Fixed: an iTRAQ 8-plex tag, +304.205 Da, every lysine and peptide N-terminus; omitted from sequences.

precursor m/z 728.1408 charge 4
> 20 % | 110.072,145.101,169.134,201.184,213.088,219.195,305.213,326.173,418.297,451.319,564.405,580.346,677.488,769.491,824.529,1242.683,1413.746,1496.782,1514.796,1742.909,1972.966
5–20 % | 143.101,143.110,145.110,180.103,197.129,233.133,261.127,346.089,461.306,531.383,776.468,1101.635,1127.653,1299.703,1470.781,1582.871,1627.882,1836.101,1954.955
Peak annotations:
451.319	y_1 +K
564.405	y_2 +I
677.488	y_3 +L
824.529	y_4 +M[Oxidation]
418.297	b_1 +I
531.383	b_2 +I
769.491	b_4 +TH
1127.653	b_7 +PNF
1242.683	b_8 +N[Deamidated]
1299.703	b_9 +G
1413.746	b_10 +N
1514.796	b_11 +T
1627.882	b_12 +L
1742.909	b_13 +D
1972.966	b_15 +N[Deamidated]D
1496.782	b_11-H2O
1954.955	b_15-H2O
233.133	int(IM[Oxidation]-CO)
261.127	int(IM[Oxidation])
346.089	int(DN[Deamidated]D)
110.072	immonium H
305.213	intact tag
Interpretation: IITHPNFN[Deamidated]GNTLDN[Deamidated]DIM[Oxidation]LIK (confidence 90%)
Modifications: deamidation on N8, deamidation on N14 and oxidation on M17; Elemental formula: C115[13C]14H209N31[15N]2O40S; Bond coverage: 15 of 19; Observed mass: 2908.534 Da; Residues whose order the peaks leave open: T3-H4, P5-F7, N14-D15

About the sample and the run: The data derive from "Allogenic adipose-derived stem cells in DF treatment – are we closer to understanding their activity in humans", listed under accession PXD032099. In terms of species, the sample is from Homo sapiens. Sample details: material: wound scraping; clinical group: neuropathic diabetic foot ulcer. Proteins were cut into peptides with trypsin. Run on Q Exactive. Where isotope peaks gave a fragment's charge, it was converted to its singly charged m/z.